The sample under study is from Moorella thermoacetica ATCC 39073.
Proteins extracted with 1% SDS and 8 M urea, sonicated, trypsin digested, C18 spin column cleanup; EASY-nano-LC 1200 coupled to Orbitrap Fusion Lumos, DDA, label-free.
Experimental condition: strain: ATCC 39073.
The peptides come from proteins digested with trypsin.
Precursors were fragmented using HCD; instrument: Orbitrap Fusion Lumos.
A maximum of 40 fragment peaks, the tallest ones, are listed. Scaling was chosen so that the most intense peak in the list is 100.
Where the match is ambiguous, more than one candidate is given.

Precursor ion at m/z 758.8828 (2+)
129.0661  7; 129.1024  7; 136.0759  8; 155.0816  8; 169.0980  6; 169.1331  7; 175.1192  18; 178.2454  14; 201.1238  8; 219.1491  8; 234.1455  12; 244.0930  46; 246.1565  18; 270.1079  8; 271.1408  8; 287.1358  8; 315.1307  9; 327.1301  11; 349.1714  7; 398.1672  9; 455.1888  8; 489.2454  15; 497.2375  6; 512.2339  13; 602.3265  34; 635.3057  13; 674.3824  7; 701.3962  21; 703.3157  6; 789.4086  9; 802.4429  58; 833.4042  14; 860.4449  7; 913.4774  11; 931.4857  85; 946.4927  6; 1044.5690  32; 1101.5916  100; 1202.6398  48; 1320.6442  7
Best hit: AGDATGLETVLNEAR, 0.99
Elemental formula: C62H105N19O25; Theoretical neutral mass: 1515.7529 Da; Bond coverage: 12 of 14; Order not fixed by the main ion series: A1-G2, N12-E13
Identified fragments: 129.07 [b2], 175.12 [y1], 201.12 [int(TV)], 244.09 [b3], 246.16 [y2], 287.14 [a4], 315.13 [b4], 398.17 [b5-H2O], 455.19 [b6-H2O], 489.25 [y4], 602.33 [y5], 701.40 [y6], 802.44 [y7], 913.48 [y8-H2O], 931.49 [y8], 1044.57 [y9], 1101.59 [y10], 1202.64 [y11]
Apparently also in the isolation window: GAAAVTVIPTPFDEK (2+, m/z 758.40): 271.14 [b4], 635.31 [y5], 833.40 [y7], 946.49 [y8]